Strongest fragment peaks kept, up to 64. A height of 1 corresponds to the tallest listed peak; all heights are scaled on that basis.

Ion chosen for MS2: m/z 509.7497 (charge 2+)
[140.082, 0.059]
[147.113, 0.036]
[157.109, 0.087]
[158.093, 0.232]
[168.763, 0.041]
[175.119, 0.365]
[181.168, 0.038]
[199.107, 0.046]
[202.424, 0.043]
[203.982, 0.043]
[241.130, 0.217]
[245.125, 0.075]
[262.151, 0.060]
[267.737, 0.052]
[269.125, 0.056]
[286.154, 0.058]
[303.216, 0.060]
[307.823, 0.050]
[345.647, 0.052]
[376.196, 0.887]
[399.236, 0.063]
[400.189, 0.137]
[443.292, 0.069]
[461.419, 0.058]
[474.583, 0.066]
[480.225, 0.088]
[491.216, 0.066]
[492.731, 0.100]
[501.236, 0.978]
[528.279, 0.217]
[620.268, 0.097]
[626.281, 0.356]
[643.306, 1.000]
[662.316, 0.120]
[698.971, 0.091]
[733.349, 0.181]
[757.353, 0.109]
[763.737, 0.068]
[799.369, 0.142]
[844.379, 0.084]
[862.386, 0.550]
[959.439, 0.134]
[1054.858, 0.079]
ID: REIEDNSR (confidence 0.99)
Mods: none; Error: +0.9 ppm; Intensity explained: 75%; Bonds covered: 7 of 7; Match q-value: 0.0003; Observed mass: 1017.485 Da; Order taken from the database: none
Peak labels: 643.306 b5 | 501.236 parent-NH3^2 | 376.196 y3 | 862.386 y7 | 175.119 y1 | 626.281 b5-NH3 | 158.093 y1-NH3 | 528.279 b4 | 733.349 y6 | 757.353 b6 | 620.268 y5 | 157.109 y1-H2O | 844.379 b7 | 245.125 y2-NH3 | 491.216 y4 | 399.236 b3 | 262.151 y2 | 286.154 b2 | 269.125 b2-NH3

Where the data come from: Material from Arabidopsis thaliana was analysed. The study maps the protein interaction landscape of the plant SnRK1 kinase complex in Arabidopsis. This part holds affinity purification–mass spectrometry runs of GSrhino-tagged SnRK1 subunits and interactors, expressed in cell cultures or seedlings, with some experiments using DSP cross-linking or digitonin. Proteolysis: trypsin.